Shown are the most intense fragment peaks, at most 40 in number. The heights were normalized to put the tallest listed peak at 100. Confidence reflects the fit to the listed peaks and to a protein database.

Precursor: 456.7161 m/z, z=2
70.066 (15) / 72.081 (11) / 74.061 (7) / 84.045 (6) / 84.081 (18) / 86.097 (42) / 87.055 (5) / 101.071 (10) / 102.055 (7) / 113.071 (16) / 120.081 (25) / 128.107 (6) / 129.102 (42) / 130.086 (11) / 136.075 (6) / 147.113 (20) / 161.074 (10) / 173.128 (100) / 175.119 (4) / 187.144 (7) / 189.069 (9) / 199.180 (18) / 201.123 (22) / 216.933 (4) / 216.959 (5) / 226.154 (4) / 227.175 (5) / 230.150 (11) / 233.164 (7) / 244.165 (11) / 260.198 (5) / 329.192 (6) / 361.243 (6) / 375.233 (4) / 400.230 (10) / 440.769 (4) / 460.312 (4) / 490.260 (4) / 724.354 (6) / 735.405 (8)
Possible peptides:
  GMAYDLSR: 0.98
PTMs: none
Molecular formula: C38H61N11O13S
Explained intensity: 16%
Bond coverage: 4 of 7
Neutral mass: 911.418 Da
Matched peaks:
| m/z | ion |
|---|---|
| 86.097 | imm L/I |
| 161.074 | a2 |
| 189.069 | b2 |
| 136.075 | imm Y |
| 724.354 | y6 |
| 490.260 | y4 |
| 375.233 | y3 |
| 175.119 | y1 |
Likely also present: RTAAENDFVTLK, charge 3, m/z 455.58; its peaks: y1 147.113, y2 260.198, b3 329.192, y3 361.243, b4 400.230, y4 460.312

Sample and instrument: Organism(s): Mus musculus. Conditions of this sample: strain: NRAS-mutated mouse melanoma cells; material: cultured melanoma cells; medium: HAM F-12 with 10% fetal bovine serum; extract: anti-ARAF immunoprecipitation, on-bead tryptic digest. Peptides were produced with trypsin as the protease. MS2 spectra: HCD, acquired on Q Exactive HF-X.